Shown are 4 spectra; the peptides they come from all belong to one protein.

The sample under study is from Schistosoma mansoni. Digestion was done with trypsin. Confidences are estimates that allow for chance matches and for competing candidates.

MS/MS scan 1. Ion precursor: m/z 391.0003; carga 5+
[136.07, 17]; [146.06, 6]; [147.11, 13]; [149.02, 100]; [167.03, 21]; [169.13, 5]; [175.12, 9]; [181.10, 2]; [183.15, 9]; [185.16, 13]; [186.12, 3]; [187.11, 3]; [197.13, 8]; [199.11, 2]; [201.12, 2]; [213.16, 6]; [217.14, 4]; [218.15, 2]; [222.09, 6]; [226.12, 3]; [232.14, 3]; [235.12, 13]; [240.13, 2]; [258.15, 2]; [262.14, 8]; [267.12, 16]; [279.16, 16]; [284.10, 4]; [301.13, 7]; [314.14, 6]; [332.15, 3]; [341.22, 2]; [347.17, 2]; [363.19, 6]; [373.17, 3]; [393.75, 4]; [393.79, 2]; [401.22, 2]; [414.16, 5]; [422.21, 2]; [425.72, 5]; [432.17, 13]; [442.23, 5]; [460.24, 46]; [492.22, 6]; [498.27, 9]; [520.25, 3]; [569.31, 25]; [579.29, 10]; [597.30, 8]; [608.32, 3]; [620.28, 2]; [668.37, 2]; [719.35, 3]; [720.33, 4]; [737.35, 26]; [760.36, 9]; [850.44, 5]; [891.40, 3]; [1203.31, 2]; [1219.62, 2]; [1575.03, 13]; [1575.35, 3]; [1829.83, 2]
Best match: KEHNVELPIMYHPTDK
P(correct): 99%
Runners-up: none found
Identified fragments: 147.11 y1, 262.14 y2, 363.19 y3, 460.24 y4, 597.30 y5, 760.36 y6, 891.40 y7, 258.15 b2, 608.32 b5, 737.35 b6, 850.44 b7, 425.72 b7 2+, 442.23 y4-H2O, 579.29 y5-H2O, 240.13 b2-H2O, 492.22 b4-NH3, 719.35 b6-H2O, 720.33 b6-NH3, 314.14 internal PTD, 432.17 internal MYH, 136.07 imm(Y)

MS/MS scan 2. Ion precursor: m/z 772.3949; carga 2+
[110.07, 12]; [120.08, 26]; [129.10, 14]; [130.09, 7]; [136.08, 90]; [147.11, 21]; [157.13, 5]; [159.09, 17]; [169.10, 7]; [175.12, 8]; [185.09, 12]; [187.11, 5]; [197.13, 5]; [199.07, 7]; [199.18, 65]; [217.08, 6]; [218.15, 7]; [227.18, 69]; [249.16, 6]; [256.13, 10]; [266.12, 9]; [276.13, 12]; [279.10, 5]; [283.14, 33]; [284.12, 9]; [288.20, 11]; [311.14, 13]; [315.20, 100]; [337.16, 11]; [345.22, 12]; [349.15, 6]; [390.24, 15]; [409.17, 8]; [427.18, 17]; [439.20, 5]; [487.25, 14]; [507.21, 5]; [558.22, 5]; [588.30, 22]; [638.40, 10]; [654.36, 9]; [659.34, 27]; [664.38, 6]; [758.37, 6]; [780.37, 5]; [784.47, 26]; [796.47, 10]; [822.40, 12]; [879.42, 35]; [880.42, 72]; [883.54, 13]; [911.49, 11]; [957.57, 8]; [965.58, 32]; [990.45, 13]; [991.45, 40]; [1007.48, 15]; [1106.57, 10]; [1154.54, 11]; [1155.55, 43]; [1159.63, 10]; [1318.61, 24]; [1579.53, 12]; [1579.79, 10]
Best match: LLYFQGYATGDPAK
P(correct): 99%
Runners-up: none found
Identified fragments: 147.11 y1, 218.15 y2, 315.20 y3, 487.25 y5, 588.30 y6, 659.34 y7, 822.40 y8, 879.42 y9, 1007.48 y10, 227.18 b2, 390.24 b3, 129.10 y1-H2O, 130.09 y1-NH3, 990.45 y10-NH3, 199.18 a2, 169.10 internal PA, 276.13 internal FQ, 283.14 internal YF-CO, 284.12 internal DPA, 311.14 internal YF, 349.15 internal QGY, 439.20 internal YFQ, 120.08 imm(F), 136.08 imm(Y)

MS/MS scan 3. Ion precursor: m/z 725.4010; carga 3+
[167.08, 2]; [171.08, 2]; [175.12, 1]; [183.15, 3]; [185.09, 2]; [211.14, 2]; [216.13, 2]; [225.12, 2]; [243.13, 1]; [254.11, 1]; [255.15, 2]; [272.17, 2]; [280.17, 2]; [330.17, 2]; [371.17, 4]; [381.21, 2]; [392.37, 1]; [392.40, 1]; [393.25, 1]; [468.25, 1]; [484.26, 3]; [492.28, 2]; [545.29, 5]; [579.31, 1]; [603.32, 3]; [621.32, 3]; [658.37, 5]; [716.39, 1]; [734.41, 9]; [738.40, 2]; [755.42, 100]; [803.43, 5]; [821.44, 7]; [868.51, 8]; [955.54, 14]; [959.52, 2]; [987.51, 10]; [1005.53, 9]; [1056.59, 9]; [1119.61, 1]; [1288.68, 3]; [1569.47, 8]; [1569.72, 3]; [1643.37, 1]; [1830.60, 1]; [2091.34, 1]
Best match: (ac)-SLSKYISPSLTSLPLC(cam)LPR
P(correct): 99%
Runners-up: none found
Identified fragments: 175.12 y1, 272.17 y2, 545.29 y4, 658.37 y5, 755.42 y6, 868.51 y7, 955.54 y8, 1056.59 y9, 243.13 b2, 330.17 b3, 621.32 b5, 734.41 b6, 821.44 b7, 1005.53 b9, 255.15 y2-NH3, 738.40 y6-NH3, 225.12 b2-H2O, 603.32 b5-H2O, 716.39 b6-H2O, 803.43 b7-H2O, 987.51 b9-H2O, 1288.68 b12-H2O, 167.08 internal SP-H2O, 183.15 internal LP-CO, 185.09 internal SP, 211.14 internal LP, 216.13 internal SK, 371.17 internal PLC(cam), 484.26 internal LPLC(cam), 492.28 internal LSKY

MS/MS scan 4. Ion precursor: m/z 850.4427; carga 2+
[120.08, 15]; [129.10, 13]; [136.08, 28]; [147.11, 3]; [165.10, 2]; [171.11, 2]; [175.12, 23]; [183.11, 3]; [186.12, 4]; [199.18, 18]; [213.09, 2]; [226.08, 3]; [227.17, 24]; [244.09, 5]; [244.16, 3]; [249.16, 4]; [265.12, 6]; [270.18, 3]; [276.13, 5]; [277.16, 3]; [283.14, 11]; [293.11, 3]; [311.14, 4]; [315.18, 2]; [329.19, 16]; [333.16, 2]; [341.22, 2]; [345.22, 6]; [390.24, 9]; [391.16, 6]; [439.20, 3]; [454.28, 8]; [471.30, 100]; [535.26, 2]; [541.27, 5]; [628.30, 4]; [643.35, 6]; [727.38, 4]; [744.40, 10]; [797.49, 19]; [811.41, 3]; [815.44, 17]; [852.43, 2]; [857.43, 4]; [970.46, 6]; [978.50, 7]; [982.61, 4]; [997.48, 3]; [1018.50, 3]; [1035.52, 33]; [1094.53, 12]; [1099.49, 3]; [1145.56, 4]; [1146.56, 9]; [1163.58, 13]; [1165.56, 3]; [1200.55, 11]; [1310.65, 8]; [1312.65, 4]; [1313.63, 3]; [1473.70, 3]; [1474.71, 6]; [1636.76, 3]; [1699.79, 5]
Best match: LLYFQGYATGDPAKR
P(correct): 99%
Runners-up: none found
Identified fragments: 175.12 y1, 471.30 y4, 643.35 y6, 744.40 y7, 815.44 y8, 978.50 y9, 1035.52 y10, 1163.58 y11, 1310.65 y12, 1473.70 y13, 227.17 b2, 390.24 b3, 454.28 y4-NH3, 727.38 y7-NH3, 1018.50 y10-NH3, 1145.56 y11-H2O, 1146.56 y11-NH3, 199.18 a2, 213.09 internal DP, 249.16 internal LY-CO, 276.13 internal FQ, 277.16 internal LY, 283.14 internal YF-CO, 311.14 internal YF, 333.16 internal FQG, 439.20 internal YFQ, 120.08 imm(F), 136.08 imm(Y)

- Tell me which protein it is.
  Glutathione S-transferase 3, mitochondrial (A0A5K4FCX1).

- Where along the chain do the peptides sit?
  SLSKYISPSLTSLPLCLPR (2-20), KEHNVELPIMYHPTDK (48-63), LLYFQGYATGDPAK (109-122), LLYFQGYATGDPAKR (109-123).

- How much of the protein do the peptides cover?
  Covered: 50 of 161 residues = 31%.